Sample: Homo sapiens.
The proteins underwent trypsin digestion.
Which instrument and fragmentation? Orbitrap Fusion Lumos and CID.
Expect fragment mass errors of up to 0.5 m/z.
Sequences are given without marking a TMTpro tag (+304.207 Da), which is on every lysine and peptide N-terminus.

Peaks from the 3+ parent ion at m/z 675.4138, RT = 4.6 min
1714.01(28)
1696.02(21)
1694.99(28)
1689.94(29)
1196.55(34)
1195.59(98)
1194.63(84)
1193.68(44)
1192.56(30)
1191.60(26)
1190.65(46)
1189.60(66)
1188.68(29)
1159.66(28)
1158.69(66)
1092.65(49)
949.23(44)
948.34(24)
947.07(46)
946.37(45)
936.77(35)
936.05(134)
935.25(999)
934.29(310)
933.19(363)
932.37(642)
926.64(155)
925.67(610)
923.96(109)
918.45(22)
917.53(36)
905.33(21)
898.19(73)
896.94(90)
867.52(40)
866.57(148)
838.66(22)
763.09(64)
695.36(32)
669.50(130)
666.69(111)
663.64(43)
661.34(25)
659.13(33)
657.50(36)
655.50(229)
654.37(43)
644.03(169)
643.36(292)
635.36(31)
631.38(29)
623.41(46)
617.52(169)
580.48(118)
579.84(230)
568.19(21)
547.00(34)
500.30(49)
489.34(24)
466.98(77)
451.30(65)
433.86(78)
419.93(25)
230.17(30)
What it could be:
- KEPEKPIDR, 98%
PTMs: only the fixed ones
Formula: C72[13C]21H157N17[15N]6O25
Calculated monoisotopic mass: 2023.2248 Da
Bond coverage: 5 of 8
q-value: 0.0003
Source protein: Histone deacetylase complex subunit SAP18 (SAP18, O00422)
Species: Homo sapiens
Precursor neutral mass: 2023.220 Da
Ions assigned: 433.86 b2(2+), 466.98 y5(2+), 500.30 y4, 547.00 b4(2+), 579.84 y7(2+), 617.52 b8(3+), 635.36 y8-18(2+), 644.03 y8(2+), 669.50 precursor-18(3+), 763.09 b5(2+), 838.66 a2, 866.57 b2, 867.52 b2 iso1, 925.67 b8(2+), 932.37 y5, 933.19 y5 iso1, 1092.65 b4, 1158.69 y7, 1159.66 y7 iso1